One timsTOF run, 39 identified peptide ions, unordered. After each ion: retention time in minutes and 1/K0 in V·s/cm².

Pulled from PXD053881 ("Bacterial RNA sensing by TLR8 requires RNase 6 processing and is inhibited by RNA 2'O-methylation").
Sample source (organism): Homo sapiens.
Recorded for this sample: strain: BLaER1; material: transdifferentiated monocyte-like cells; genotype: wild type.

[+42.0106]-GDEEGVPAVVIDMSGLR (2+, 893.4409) RT 85.8 min; 1/K0 = 1.097
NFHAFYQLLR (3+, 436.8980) RT 64.8 min; 1/K0 = 0.755
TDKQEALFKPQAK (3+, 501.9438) RT 11.6 min; 1/K0 = 0.855
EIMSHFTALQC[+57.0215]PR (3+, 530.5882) RT 46.8 min; 1/K0 = 0.835
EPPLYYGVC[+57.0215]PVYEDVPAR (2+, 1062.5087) RT 72.6 min; 1/K0 = 1.196
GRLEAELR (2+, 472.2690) RT 11.8 min; 1/K0 = 0.839
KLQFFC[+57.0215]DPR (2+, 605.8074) RT 39.3 min; 1/K0 = 0.918
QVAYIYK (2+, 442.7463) RT 21.4 min; 1/K0 = 0.803
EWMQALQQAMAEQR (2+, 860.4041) RT 78.8 min; 1/K0 = 1.038
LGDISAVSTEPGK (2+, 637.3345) RT 32.6 min; 1/K0 = 0.924
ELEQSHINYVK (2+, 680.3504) RT 18.4 min; 1/K0 = 0.966
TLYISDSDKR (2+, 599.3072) RT 13.1 min; 1/K0 = 0.914
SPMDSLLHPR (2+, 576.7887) RT 44.3 min; 1/K0 = 0.914
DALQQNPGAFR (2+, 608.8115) RT 29.4 min; 1/K0 = 0.904
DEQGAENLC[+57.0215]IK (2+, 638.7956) RT 26.7 min; 1/K0 = 0.922
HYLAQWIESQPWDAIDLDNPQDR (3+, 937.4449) RT 86.0 min; 1/K0 = 0.992
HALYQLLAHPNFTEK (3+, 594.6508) RT 54.1 min; 1/K0 = 0.882
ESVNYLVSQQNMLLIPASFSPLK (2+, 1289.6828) RT 90.3 min; 1/K0 = 1.352
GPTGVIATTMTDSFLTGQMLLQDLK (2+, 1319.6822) RT 95.2 min; 1/K0 = 1.404
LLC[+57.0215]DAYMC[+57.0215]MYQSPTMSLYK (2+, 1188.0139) RT 80.4 min; 1/K0 = 1.254
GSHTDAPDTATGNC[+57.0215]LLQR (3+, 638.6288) RT 26.8 min; 1/K0 = 0.832
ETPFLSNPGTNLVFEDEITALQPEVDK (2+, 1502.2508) RT 89.5 min; 1/K0 = 1.475
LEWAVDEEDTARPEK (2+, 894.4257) RT 39.7 min; 1/K0 = 1.148
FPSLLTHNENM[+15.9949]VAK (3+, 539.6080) RT 39.9 min; 1/K0 = 0.800
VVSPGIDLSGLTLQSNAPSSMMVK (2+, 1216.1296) RT 83.3 min; 1/K0 = 1.323
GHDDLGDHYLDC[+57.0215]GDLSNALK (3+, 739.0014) RT 58.3 min; 1/K0 = 0.926
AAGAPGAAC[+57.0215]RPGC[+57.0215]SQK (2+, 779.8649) RT 6.6 min; 1/K0 = 1.072
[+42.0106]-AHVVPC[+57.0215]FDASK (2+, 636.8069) RT 35.4 min; 1/K0 = 0.919
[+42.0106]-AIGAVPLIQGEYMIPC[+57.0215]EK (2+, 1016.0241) RT 85.8 min; 1/K0 = 1.176
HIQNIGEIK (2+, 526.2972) RT 13.7 min; 1/K0 = 0.902
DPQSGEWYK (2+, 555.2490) RT 25.2 min; 1/K0 = 0.869
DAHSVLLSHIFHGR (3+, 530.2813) RT 47.5 min; 1/K0 = 0.805
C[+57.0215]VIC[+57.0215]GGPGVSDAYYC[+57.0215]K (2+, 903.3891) RT 45.6 min; 1/K0 = 1.103
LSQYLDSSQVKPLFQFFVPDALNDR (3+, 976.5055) RT 89.5 min; 1/K0 = 1.016
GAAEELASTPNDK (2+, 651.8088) RT 17.3 min; 1/K0 = 0.921
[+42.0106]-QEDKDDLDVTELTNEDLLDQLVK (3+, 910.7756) RT 88.4 min; 1/K0 = 0.996
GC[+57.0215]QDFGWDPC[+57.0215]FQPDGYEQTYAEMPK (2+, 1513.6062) RT 81.5 min; 1/K0 = 1.406
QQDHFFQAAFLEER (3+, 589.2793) RT 64.9 min; 1/K0 = 0.799
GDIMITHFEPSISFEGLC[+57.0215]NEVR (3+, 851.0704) RT 83.8 min; 1/K0 = 0.923